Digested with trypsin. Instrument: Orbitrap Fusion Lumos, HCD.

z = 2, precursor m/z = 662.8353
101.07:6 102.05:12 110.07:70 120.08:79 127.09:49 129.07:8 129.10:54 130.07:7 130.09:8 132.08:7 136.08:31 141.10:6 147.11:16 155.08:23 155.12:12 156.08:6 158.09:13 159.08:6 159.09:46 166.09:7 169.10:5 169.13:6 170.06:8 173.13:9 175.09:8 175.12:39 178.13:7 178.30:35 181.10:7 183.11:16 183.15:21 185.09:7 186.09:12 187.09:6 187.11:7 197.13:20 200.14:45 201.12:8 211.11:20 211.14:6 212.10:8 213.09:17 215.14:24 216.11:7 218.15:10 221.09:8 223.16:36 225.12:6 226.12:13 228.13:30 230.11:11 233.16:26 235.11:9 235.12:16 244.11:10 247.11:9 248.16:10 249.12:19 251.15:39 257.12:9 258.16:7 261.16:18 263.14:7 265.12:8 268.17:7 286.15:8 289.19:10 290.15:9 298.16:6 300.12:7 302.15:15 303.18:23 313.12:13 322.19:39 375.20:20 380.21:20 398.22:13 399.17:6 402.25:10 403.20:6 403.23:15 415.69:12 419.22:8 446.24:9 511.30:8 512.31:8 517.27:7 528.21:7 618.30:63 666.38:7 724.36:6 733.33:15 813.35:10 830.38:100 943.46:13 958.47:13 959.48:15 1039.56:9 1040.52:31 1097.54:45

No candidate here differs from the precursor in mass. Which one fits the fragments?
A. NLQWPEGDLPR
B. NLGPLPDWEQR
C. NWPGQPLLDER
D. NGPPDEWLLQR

Option B. How many b and y ions does each candidate match? 3 for A, 10 for B, 1 for C and 3 for D.

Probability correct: 99%
Matched peaks: 101.07 is immonium Q; 102.05 is immonium E; 158.09 is y1-17; 159.09 is immonium W; 175.12 is y1; 200.14 is a2; 211.11 is b2-17; 228.13 is b2; 268.17 is LGP internal; 286.15 is y2-17; 303.18 is y2; 399.17 is PDW internal; 415.69 is y6^2; 528.21 is PDWE internal; 618.30 is y4; 733.33 is y5; 813.35 is y6-17; 830.38 is y6; 943.46 is y7; 1040.52 is y8; 1097.54 is y9